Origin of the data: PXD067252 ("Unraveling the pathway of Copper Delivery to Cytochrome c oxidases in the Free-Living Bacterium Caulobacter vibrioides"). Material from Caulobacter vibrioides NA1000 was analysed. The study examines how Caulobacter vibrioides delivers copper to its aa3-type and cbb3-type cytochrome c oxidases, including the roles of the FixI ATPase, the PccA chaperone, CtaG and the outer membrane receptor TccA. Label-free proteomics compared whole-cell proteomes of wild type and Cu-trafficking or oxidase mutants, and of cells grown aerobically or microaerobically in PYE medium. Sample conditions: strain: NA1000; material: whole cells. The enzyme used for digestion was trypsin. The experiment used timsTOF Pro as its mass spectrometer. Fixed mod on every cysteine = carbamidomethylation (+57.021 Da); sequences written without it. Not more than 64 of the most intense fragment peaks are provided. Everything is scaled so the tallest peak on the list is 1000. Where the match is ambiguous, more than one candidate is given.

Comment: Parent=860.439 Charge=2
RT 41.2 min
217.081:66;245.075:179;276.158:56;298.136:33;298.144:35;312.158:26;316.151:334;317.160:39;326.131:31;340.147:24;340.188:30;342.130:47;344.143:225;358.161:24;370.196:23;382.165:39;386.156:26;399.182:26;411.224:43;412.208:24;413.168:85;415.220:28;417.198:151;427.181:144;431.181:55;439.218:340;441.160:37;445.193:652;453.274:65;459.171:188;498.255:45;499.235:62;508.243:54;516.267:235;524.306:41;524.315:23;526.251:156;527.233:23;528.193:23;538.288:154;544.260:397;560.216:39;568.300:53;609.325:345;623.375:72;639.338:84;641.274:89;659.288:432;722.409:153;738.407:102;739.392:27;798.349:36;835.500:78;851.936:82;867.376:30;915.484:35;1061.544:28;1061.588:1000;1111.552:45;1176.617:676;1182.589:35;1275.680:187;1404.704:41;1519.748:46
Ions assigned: int(DE-CO) = 217.081; int(DE) = 245.075; y2 = 276.158; int(VDP) = 312.158; b3 = 316.151; int(PEL) = 340.188; int(DPE) = 342.130; int(DEV) = 344.143; int(LDE) = 358.161; a4 = 417.198; b4-H2O = 427.181; y3 = 439.218; b4 = 445.193; int(PELL) = 453.274; int(DEVD) = 459.171; a5 = 516.267; int(PELLA) = 524.306; b5-H2O = 526.251; y4 = 538.288; b5 = 544.260; y5 = 609.325; int(PELLAV) = 623.375; b6-H2O = 641.274; b6 = 659.288; y6 = 722.409; y7 = 835.500; b8-H2O = 867.376; y9 = 1061.588; b10 = 1111.552; y10 = 1176.617; b11 = 1182.589; y11 = 1275.680; y13 = 1519.748
Best hit: SLDEVDPELLAVYEK
Confidence: high
Modified residues: none; Molecular formula: C77H122N16O28; Theoretical neutral mass: 1718.8614 Da; Share of listed intensity explained: 84%; Cleavages seen: 11 of 14; Protein's organism: Caulobacter vibrioides; Order not fixed by the main ion series: S1-L2, P7-E8, E14-K15